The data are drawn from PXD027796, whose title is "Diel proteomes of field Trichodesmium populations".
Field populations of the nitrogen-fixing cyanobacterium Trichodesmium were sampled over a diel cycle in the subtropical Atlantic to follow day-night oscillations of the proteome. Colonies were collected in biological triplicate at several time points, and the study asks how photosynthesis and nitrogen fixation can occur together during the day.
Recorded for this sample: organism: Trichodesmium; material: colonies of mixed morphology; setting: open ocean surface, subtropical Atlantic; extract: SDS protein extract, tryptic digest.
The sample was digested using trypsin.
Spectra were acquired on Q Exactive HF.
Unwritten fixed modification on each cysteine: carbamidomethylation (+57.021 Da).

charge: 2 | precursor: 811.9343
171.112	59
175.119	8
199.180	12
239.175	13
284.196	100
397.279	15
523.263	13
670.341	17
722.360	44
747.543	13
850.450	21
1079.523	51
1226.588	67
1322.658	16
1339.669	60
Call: AVILFNDKAQGYQR, secure
Mods: none
Formula: C73H115N21O21
Calculated monoisotopic mass: 1621.8576 Da
Share of listed intensity explained: 93%
Cleavages seen: 8 of 13
Residues the ladder does not order: A1-V2, N6-D7, A9-Q10, G11-Q13
Peak labels: 171.112 = b2 | 175.119 = y1 | 284.196 = b3 | 397.279 = b4 | 523.263 = y4 | 670.341 = y11²⁺ | 722.360 = y6 | 850.450 = y7 | 1079.523 = y9 | 1226.588 = y10 | 1322.658 = y11-NH3 | 1339.669 = y11